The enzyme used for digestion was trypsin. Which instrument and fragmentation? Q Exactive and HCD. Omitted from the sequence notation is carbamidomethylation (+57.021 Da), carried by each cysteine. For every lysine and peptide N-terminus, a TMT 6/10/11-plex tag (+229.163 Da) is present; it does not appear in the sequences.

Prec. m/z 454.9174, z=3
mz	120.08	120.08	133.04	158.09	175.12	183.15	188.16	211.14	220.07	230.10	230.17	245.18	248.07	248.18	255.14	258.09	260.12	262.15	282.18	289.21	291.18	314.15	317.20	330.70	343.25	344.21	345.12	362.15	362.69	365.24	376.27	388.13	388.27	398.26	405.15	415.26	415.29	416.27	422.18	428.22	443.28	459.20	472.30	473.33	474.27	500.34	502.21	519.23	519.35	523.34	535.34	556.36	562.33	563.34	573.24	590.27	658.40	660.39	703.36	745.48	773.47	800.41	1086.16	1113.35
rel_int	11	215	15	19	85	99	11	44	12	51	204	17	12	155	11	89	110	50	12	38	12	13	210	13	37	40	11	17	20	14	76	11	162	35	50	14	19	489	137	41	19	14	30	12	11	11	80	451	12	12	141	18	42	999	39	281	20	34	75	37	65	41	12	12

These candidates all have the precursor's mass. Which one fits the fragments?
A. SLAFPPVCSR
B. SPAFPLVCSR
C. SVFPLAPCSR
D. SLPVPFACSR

C, that is, SVFPLAPCSR.

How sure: 99%
Peak labels: 175.12: y1 | 262.15: y2 | 422.18: y3 | 519.23: y4 | 260.12: y4²⁺ | 590.27: y5 | 703.36: y6 | 800.41: y7 | 317.20: b1 | 416.27: b2 | 563.34: b3 | 660.39: b4 | 773.47: b5 | 158.09: y1-NH3 | 405.15: y3-NH3 | 502.21: y4-NH3 | 573.24: y5-NH3 | 398.26: b2-H2O | 289.21: a1 | 388.27: a2 | 535.34: a3 | 745.48: a5 | 183.15: internal PL-CO | 211.14: internal PL | 220.07: internal CS-CO | 230.10: internal PC-CO | 248.07: internal CS | 258.09: internal PC | 282.18: internal PLA | 345.12: internal PCS | 120.08: immonium F | 133.04: immonium C(cam) | 230.17: intact tag